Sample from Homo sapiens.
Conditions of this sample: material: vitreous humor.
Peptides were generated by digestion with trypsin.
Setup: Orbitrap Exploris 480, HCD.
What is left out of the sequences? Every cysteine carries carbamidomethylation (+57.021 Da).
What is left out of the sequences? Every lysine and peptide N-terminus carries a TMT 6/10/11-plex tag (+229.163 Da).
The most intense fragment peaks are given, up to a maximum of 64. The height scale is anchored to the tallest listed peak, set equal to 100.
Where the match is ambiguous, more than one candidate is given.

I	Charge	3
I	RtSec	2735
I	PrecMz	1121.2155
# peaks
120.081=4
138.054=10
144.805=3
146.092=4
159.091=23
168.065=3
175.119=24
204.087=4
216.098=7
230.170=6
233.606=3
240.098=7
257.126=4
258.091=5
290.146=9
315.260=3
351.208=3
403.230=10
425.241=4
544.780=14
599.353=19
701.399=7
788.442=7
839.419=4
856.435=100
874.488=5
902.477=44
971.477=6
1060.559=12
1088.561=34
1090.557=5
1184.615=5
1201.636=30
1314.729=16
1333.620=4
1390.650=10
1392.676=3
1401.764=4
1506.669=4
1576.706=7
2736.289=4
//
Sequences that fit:
* LQETSNWLLSQQQADGSFQDPCPVLDR | 99%
Error: -0.0 ppm | Intensity explained: 86% | Bonds covered: 16 of 26 | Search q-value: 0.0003 | Protein: Complement C4-A (C4A, P0C0L4) | Position in protein: 1100-1126 | Organism: Homo sapiens | Precursor neutral mass: 3360.625 Da
Peak annotations: y_1 at 175.119; y_2 at 290.146; y_3 at 403.230; y_5 at 599.353; y_7 at 856.435; y_8 at 971.477; y_11 at 1333.620; y_12 at 1390.650; y_14 at 1576.706; b_4 at 701.399; b_5 at 788.442; b_6 at 902.477; b_7 at 1088.561; b_8 at 1201.636; b_9 at 1314.729; b_10 at 1401.764; y_7-NH3 at 839.419; b_8-NH3 at 1184.615; a_1 at 315.260; a_6 at 874.488; a_7 at 1060.559; int SQ at 216.098; int QQ at 257.126; int PC at 258.091; int PVLD at 425.241; imm. F at 120.081; imm. W at 159.091; tag ion at 230.170